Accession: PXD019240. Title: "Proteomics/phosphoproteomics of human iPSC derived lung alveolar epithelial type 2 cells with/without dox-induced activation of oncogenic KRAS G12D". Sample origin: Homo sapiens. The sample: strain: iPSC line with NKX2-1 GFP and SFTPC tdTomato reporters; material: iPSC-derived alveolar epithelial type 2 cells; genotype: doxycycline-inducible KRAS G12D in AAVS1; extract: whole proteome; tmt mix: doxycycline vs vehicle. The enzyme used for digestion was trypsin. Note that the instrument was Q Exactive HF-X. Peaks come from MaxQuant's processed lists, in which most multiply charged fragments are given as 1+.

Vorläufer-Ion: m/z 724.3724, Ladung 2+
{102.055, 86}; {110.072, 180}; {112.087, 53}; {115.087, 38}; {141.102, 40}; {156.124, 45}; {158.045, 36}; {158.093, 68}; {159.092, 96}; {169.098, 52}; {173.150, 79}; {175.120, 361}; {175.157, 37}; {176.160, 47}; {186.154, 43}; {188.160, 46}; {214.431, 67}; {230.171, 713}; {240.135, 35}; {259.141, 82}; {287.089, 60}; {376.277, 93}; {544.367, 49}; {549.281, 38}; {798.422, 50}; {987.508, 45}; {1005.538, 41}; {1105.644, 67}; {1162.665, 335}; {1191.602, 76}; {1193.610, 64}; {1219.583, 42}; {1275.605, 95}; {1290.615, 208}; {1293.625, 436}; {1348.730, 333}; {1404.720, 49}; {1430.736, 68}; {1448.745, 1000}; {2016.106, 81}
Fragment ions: y1 = 175.120, y4 = 549.281, b5 = 798.422, y1-NH3 = 158.093, y2-NH3 = 259.141, imm E = 102.055, imm R-NH3 = 112.087, imm W = 159.092, whole tag = 230.171
Possible peptides:
1. [+229.1629]-GEGPK[+100.0160]TSWTR	uncertain